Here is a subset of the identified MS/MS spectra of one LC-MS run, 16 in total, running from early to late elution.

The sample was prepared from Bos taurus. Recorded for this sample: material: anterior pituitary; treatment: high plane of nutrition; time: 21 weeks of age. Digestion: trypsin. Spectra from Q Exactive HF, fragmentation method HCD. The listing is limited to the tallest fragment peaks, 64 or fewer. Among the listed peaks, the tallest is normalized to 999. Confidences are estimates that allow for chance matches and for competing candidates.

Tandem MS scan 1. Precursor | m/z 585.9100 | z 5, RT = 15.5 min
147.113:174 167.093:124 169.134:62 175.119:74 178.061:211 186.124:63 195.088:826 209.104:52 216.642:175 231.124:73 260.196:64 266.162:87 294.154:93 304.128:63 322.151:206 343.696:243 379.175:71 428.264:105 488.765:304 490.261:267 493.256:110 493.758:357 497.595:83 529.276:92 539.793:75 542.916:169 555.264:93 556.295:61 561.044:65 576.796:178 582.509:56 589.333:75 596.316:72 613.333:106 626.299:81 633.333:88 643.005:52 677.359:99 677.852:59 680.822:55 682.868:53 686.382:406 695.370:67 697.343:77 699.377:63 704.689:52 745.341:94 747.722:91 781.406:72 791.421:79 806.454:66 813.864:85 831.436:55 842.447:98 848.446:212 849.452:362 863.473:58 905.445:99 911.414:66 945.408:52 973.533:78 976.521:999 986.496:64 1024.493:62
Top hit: RATVQGTQHVFQHAVHQEGKPVTNQK
Probability correct: 0.99
Molecular formula: C126H201N43O38
Mass error: +0.6 ppm
Intensity explained: 26%
Bond coverage: 13 of 25
Fragment matches:
147.113	y1
490.261	y4
589.333	y5
686.382	y6
343.696	y6(2+)
633.333	y11(2+)
682.868	y12(2+)
695.370	y18(3+)
428.264	b4
613.333	b6
842.447	b8
539.793	b10(2+)
677.359	b12(2+)
497.595	b13(3+)
781.406	b14(2+)
704.689	b19(3+)
556.295	y10-NH3(2+)
596.316	b6-NH3
582.509	parent-NH3(5+)

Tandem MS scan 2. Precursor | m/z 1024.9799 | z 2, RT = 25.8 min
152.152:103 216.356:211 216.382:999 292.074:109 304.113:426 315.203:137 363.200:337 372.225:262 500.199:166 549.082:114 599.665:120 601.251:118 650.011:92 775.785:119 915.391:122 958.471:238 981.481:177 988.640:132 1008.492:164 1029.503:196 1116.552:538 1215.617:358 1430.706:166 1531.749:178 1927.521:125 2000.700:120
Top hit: GTETETGSAVSAAQC[Carbamidomethyl]QVGPAK
Probability correct: 0.90
Molecular formula: C82H137N25O34S
Mass error: -1.4 ppm
Intensity explained: 40%
Bond coverage: 8 of 20
Fragment matches:
315.203	y3
372.225	y4
958.471	y9
1029.503	y10
1116.552	y11
1215.617	y12
1430.706	y15
1531.749	y16
500.199	b5-H2O
601.251	b6-H2O

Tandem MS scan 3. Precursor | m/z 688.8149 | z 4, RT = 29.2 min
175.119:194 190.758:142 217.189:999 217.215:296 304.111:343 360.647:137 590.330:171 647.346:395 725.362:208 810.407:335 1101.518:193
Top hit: GSFKPAHMC[Carbamidomethyl]APNSHEQYYGSSGALR
Probability correct: 0.90
Molecular formula: C118H174N36O37S2
Mass error: +0.8 ppm
Intensity explained: 44%
Bond coverage: 6 of 24
Fragment matches:
175.119	y1
590.330	y6
647.346	y7
810.407	y8
1101.518	y10
725.362	b7

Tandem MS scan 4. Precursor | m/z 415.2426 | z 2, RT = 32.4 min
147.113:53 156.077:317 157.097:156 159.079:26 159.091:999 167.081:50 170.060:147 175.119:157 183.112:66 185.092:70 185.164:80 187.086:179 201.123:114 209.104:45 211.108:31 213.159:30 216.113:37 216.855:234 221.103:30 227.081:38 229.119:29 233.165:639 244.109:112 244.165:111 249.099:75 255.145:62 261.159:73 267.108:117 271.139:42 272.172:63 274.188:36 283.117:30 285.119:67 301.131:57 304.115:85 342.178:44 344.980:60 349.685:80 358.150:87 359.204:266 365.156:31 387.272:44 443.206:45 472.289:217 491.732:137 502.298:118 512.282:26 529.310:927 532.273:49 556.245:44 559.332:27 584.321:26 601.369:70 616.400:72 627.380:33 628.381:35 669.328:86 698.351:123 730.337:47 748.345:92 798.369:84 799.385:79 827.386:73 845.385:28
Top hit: EVVDIVR
Probability correct: 0.90
Molecular formula: C36H64N10O12
Mass error: +0.2 ppm
Intensity explained: 8%
Bond coverage: 5 of 6
Fragment matches:
175.119	y1
274.188	y2
387.272	y3
502.298	y4
601.369	y5
229.119	b2
211.108	b2-H2O
201.123	a2
Further peaks fit a co-eluting peptide: GGWGISPR (2+), giving y2 272.172, b3 301.131, b4 358.150, y3 359.204, y4 472.289, y5 529.310

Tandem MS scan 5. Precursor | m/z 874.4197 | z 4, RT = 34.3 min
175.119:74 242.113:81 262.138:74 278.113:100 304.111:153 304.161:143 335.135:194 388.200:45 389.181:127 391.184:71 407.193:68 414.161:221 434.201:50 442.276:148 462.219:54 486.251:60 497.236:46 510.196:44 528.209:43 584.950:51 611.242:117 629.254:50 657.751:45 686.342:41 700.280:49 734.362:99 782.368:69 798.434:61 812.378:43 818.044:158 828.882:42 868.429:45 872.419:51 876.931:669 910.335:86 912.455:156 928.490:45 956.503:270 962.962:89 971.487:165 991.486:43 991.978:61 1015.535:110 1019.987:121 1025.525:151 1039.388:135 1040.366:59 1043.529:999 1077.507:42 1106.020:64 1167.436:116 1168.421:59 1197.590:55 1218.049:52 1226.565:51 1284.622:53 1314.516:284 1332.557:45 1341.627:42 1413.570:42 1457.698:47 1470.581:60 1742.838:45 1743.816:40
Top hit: VSVRPQMSASPGSGDGGTAPSTPVAGGDERPGVEER
Probability correct: 0.90
Molecular formula: C142H232N46O55S
Mass error: +0.1 ppm
Intensity explained: 63%
Bond coverage: 17 of 35
Fragment matches:
175.119	y1
304.161	y2
686.342	y6
971.487	y8
486.251	y8(2+)
734.362	y14(2+)
876.931	y17(2+)
584.950	y17(3+)
912.455	y18(2+)
962.962	y19(2+)
991.486	y20(2+)
1019.987	y21(2+)
1077.507	y22(2+)
1106.020	y23(2+)
1226.565	y26(2+)
818.044	y26(3+)
442.276	b4
798.434	b7
956.503	b9
1043.529	b10
1197.590	b12
1284.622	b13
1742.838	b19
1218.049	y26-NH3(2+)
868.429	b8-NH3
1025.525	b10-H2O
1015.535	a10
242.113	int. SPG
414.161	int. PGSGD
497.236	int. PVAGGD
Further peaks fit a co-eluting peptide: YNGVFQEC[Carbamidomethyl]C[Carbamidomethyl]QAEDK (2+), giving y2 262.138, b2 278.113, b3 335.135, y3 391.184, b4 434.201, y4 462.219, y7 910.335, y9 1167.436, y10 1314.516, y11 1413.570

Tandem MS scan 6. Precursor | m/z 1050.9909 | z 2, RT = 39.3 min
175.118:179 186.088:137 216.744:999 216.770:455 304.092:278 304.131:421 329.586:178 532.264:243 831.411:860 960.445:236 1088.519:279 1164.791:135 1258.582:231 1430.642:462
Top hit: NAASGGGGVGDAVQEPTTGNWR
Probability correct: 0.90
Molecular formula: C86H133N29O33
Mass error: +2.5 ppm
Intensity explained: 47%
Bond coverage: 7 of 21
Fragment matches:
175.118	y1
532.264	y4
831.411	y7
960.445	y8
1088.519	y9
1430.642	y13
186.088	b2

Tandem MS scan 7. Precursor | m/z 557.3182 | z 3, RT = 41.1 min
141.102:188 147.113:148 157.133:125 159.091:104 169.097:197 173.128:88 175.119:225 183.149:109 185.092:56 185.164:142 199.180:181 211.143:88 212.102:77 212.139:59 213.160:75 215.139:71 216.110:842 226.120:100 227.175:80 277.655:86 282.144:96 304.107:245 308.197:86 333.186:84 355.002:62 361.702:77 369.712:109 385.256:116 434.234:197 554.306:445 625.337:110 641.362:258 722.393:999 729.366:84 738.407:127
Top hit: AKQELAPPLPAPQGPR
Probability correct: 0.90
Molecular formula: C75H124N22O21
Mass error: +1.0 ppm
Intensity explained: 41%
Bond coverage: 6 of 15
Fragment matches:
175.119	y1
554.306	y5
277.655	y5(2+)
625.337	y6
722.393	y7
361.702	y7(2+)
641.362	b6
738.407	b7
369.712	b7(2+)
308.197	int. PPL

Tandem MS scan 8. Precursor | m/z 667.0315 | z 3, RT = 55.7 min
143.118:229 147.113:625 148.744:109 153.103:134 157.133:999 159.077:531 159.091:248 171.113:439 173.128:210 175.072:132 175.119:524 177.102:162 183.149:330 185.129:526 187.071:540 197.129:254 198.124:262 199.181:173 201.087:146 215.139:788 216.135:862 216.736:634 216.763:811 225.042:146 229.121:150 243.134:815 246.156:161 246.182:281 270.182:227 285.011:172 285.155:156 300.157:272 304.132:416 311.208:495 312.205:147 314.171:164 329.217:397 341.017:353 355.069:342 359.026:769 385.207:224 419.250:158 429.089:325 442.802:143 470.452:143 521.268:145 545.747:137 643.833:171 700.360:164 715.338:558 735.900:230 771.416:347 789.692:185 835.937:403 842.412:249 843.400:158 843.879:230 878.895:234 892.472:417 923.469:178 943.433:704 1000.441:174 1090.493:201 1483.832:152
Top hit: SKLEAAIADAEQRGELAVK
Probability correct: 0.90
Molecular formula: C85H147N25O30
Mass error: -0.9 ppm
Intensity explained: 24%
Bond coverage: 7 of 18
Fragment matches:
147.113	y1
246.182	y2
643.833	y12(2+)
735.900	y14(2+)
771.416	y15(2+)
835.937	y16(2+)
892.472	y17(2+)
216.135	b2
329.217	b3
198.124	b2-H2O
311.208	b3-H2O
300.157	int. IAD
314.171	int. LEA
385.207	int. LEAA

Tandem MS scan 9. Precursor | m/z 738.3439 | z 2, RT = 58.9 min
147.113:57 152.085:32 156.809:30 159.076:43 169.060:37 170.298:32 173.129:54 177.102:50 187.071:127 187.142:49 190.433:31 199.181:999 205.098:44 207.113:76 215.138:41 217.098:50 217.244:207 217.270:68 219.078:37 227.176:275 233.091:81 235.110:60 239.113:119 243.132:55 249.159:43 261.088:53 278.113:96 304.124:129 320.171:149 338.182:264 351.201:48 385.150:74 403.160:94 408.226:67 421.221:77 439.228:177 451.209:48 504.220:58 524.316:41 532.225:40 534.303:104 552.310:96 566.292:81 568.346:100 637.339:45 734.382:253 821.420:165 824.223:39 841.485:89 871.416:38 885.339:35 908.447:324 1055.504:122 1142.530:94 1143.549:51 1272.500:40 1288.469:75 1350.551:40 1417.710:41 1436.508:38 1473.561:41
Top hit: EGFSFSSPASAGGFK
Probability correct: 0.99
Molecular formula: C67H94N16O22
Mass error: +0.3 ppm
Intensity explained: 26%
Bond coverage: 11 of 14
Fragment matches:
147.113	y1
351.201	y3
408.226	y4
566.292	y6
637.339	y7
734.382	y8
821.420	y9
908.447	y10
1055.504	y11
1142.530	y12
187.071	b2
169.060	b2-H2O
403.160	b4-H2O
159.076	a2

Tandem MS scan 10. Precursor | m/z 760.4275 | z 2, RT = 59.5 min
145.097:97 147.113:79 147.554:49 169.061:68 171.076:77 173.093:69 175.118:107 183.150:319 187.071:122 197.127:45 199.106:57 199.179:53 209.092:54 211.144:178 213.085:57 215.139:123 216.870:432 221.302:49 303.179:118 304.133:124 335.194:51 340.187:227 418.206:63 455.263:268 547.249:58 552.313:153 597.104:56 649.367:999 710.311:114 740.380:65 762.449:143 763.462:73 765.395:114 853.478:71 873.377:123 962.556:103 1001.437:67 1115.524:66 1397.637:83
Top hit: TAGTGGLSLLPPPPGGK
Probability correct: 0.90
Molecular formula: C68H114N18O21
Mass error: -0.1 ppm
Intensity explained: 38%
Bond coverage: 7 of 16
Fragment matches:
147.113	y1
455.263	y5
552.313	y6
649.367	y7
762.449	y8
962.556	y10
173.093	b2
853.478	b10-H2O
145.097	a2

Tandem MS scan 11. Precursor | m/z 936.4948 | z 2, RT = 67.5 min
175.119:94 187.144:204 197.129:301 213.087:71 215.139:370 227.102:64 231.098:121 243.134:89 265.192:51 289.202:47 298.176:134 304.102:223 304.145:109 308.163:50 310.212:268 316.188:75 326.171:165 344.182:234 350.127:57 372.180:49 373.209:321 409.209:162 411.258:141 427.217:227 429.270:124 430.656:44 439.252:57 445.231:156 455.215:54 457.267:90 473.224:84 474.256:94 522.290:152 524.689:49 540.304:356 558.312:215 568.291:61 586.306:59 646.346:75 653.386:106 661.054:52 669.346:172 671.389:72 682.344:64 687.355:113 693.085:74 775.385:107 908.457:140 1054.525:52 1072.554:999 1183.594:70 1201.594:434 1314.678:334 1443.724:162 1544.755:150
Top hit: ITLTEIEPSIETATPEK
Probability correct: 0.99
Molecular formula: C82H138N18O31
Mass error: -1.3 ppm
Intensity explained: 74%
Bond coverage: 9 of 16
Fragment matches:
373.209	y3
474.256	y4
646.346	y6
775.385	y7
1072.554	y10
1201.594	y11
1314.678	y12
1443.724	y13
215.139	b2
429.270	b4
558.312	b5
1183.594	y11-H2O
197.129	b2-H2O
310.212	b3-H2O
411.258	b4-H2O
540.304	b5-H2O
653.386	b6-H2O
187.144	a2
213.087	int. TE-H2O
227.102	int. EP
231.098	int. TE
243.134	int. EI
298.176	int. PSI
316.188	int. TLT
326.171	int. LTE-H2O
344.182	int. LTE
372.180	int. EIE
427.217	int. IEPS
445.231	int. TLTE
457.267	int. LTEI
473.224	int. TEIE

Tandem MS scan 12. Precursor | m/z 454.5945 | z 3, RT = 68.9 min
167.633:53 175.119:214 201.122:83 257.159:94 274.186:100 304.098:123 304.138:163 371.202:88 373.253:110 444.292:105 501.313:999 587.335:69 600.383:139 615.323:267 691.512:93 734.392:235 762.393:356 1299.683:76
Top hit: DVRPFFVGAVVR
Probability correct: 0.99
Molecular formula: C64H100N18O15
Mass error: +0.1 ppm
Intensity explained: 80%
Bond coverage: 8 of 11
Fragment matches:
175.119	y1
274.186	y2
373.253	y3
444.292	y4
501.313	y5
600.383	y6
371.202	b3
615.323	b5
762.393	b6
257.159	y2-NH3
734.392	a6

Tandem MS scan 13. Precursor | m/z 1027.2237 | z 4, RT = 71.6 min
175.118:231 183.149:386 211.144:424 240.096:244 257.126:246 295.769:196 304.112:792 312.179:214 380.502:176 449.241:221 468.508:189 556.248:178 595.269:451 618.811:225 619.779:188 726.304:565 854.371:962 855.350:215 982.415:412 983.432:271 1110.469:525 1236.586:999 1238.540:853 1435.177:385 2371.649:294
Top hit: RGSMYMQQQQPLLSTQDFNMAADIDPQNADVYHHR
Probability correct: 0.90
Molecular formula: C174H265N53O57S3
Mass error: +0.7 ppm
Intensity explained: 68%
Bond coverage: 10 of 34
Fragment matches:
175.118	y1
312.179	y2
449.241	y3
1236.586	y10
595.269	b5
726.304	b6
854.371	b7
982.415	b8
1110.469	b9
1238.540	b10
619.779	b10(2+)
183.149	int. PL-CO
211.144	int. PL
257.126	int. QQ

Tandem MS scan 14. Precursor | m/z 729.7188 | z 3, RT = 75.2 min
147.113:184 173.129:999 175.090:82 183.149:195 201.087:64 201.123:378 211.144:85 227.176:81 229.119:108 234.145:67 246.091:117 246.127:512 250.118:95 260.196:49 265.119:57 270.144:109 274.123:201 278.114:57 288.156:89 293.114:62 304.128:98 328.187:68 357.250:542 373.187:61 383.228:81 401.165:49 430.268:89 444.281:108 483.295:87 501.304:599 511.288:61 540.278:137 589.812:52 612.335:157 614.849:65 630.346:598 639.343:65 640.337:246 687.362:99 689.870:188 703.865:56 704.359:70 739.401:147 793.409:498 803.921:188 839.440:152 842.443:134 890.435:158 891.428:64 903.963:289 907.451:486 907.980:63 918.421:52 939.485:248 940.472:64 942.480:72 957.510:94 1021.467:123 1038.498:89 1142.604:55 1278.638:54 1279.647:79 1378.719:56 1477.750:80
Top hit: C[Carbamidomethyl]IVEVISDTLSKPSPMPVSK
Probability correct: 0.90
Molecular formula: C95H163N23O31S2
Mass error: +0.9 ppm
Intensity explained: 13%
Bond coverage: 6 of 19
Fragment matches:
147.113	y1
234.145	y2
430.268	y4
842.443	y8
907.980	y17(2+)
957.510	y18(2+)
274.123	b2
373.187	b3
246.127	a2

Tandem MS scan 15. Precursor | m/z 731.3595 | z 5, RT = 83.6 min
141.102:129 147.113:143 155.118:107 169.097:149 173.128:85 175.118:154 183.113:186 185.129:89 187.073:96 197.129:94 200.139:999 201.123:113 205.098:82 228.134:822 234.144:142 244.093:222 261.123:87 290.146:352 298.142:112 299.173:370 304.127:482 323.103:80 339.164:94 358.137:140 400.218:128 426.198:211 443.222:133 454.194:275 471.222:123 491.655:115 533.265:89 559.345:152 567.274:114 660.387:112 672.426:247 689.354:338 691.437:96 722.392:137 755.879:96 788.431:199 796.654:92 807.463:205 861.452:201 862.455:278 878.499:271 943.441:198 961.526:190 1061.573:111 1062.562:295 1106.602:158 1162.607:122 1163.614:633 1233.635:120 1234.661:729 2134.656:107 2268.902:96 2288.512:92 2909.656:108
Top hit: GGENIYPAELEDFFHTHPQVQEVQVVGVKDDR
Probability correct: 0.90
Molecular formula: C162H242N44O53
Mass error: +0.5 ppm
Intensity explained: 16%
Bond coverage: 8 of 31
Fragment matches:
175.118	y1
290.146	y2
533.265	y4
689.354	y6
788.431	y7
244.093	b3
358.137	b4
471.222	b5
454.194	b5-NH3
Further peaks fit a co-eluting peptide: NLATTVTEEILEK (2+), giving y1 147.113, b2 228.134, b3 299.173, b4 400.218, y7 861.452, y9 1061.573

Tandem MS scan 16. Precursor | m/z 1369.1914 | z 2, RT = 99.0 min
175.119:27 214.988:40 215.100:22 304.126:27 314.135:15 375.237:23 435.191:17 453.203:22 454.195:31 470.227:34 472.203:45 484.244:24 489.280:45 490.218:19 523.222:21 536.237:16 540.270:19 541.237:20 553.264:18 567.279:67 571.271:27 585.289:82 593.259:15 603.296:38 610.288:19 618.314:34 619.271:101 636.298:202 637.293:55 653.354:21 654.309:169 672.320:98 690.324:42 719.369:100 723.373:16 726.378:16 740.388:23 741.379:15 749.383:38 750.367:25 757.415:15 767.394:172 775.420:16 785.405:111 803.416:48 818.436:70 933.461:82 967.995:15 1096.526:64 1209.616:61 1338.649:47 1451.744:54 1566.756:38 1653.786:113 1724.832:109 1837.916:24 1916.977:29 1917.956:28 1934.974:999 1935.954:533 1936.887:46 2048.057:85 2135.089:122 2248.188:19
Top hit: GTETTLSLPIASDLELYDVTENSLR
Probability correct: 0.99
Molecular formula: C118H193N29O45
Mass error: -0.8 ppm
Intensity explained: 59%
Bond coverage: 19 of 24
Fragment matches:
175.119	y1
375.237	y3
489.280	y4
618.314	y5
719.369	y6
818.436	y7
933.461	y8
1096.526	y9
1209.616	y10
1338.649	y11
1451.744	y12
726.378	y12(2+)
1566.756	y13
1653.786	y14
1724.832	y15
1837.916	y16
1934.974	y17
967.995	y17(2+)
2048.057	y18
2135.089	y19
2248.188	y20
490.218	b5
603.296	b6
690.324	b7
803.416	b8
1916.977	y17-H2O
1917.956	y17-NH3
472.203	b5-H2O
585.289	b6-H2O
672.320	b7-H2O
785.405	b8-H2O
775.420	a8
484.244	int. PIASD